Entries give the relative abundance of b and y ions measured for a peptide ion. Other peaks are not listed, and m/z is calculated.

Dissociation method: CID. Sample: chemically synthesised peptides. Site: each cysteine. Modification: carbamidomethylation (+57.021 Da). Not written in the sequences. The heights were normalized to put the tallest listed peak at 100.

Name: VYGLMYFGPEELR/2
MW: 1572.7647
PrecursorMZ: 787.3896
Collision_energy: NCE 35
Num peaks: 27
263.139 3 b2
288.203 4 y2
320.160 10 b3
417.246 2 y3
424.219 1 y7 2+
433.245 7 b4
505.751 1 y8 2+
546.288 1 y4
564.285 17 b5
571.271 2 y9 2+
627.813 4 y10 2+
643.341 29 y5
656.324 8 y11 2+
700.362 100 y6
727.348 31 b6
737.855 7 y12 2+
847.431 71 y7
874.417 45 b7
931.438 15 b8
1010.494 66 y8
1028.491 1 b9
1141.535 51 y9
1157.534 3 b10
1254.619 3 y10
1286.576 5 b11
1311.640 13 y11
1399.660 3 b12

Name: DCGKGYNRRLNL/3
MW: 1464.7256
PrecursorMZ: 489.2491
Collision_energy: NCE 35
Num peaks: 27
231.094 1 b4 2+
246.145 1 y2
258.169 1 y4 2+
276.065 5 b2
333.086 1 b3
336.219 1 y5 2+
341.137 1 b6 2+
359.229 1 y3
393.241 1 y6 2+
398.158 3 b7 2+
461.181 4 b4
474.772 3 y7 2+
476.209 2 b8 2+
503.283 20 y8 2+
515.330 1 y4
518.203 1 b5
554.259 1 b9 2+
567.331 10 y9 2+
595.841 100 y10 2+
610.801 2 b10 2+
667.823 3 b11 2+
671.431 1 y5
675.857 4 y11 2+
681.266 2 b6
795.309 1 b7
951.410 1 b8
1005.559 1 y8

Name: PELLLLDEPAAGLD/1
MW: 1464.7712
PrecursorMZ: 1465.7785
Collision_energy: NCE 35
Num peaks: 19
446.225 1 y5
453.271 7 b4
543.277 22 y6
566.355 21 b5
672.320 11 y7
679.439 38 b6
787.347 4 y8
794.466 50 b7
900.431 14 y9
923.508 80 b8
1013.515 13 y10
1020.561 5 b9
1091.598 23 b10
1126.599 8 y11
1162.635 74 b11
1219.657 39 b12
1239.683 5 y12
1332.741 100 b13
1368.726 1 y13